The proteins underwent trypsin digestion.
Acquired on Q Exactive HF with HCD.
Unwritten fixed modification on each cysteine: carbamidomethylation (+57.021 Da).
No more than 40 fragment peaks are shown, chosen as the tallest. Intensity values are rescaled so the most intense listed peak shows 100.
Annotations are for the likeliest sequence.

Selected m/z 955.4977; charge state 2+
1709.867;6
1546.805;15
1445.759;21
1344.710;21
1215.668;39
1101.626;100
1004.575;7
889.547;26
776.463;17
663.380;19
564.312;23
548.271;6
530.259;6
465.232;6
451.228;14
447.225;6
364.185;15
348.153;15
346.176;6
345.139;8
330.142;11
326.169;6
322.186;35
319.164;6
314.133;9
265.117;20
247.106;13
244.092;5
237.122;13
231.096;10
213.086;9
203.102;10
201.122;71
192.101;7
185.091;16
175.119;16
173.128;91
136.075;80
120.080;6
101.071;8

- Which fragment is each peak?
  1101.626: y9 | 173.128: a2 | 136.075: Y immonium | 201.122: b2 | 1215.668: y10 | 322.186: y2 | 889.547: y7 | 564.312: y4 | 1445.759: y12 | 1344.710: y11 | 265.117: int(YT) | 663.380: y5 | 776.463: y6 | 185.091: int(PD-CO) | 175.119: y1 | 364.185: b3 | 1546.805: y13 | 451.228: y3 | 237.122: int(YT-CO) | 247.106: int(YT-H2O) | 203.102: int(TT) | 231.096: int(TE) | 213.086: int(PD) | 345.139: int(TEN) | 1004.575: y8 | 1709.867: y14 | 447.225: b4-H2O | 465.232: b4 | 120.080: F immonium | 326.169: int(PDL) | 346.176: b3-H2O | 548.271: b5-H2O | 244.092: int(EN)

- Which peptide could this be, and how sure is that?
  TVYTTENPDLLVLEFR (99%)

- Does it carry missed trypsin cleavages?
  No, none.

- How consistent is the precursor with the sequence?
  By calculation the m/z is 955.4989, which means an error of -1.3 ppm.

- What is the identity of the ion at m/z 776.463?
  mz=776.463; ion=y6; description=the last 6 residues (LVLEFR), charge 1+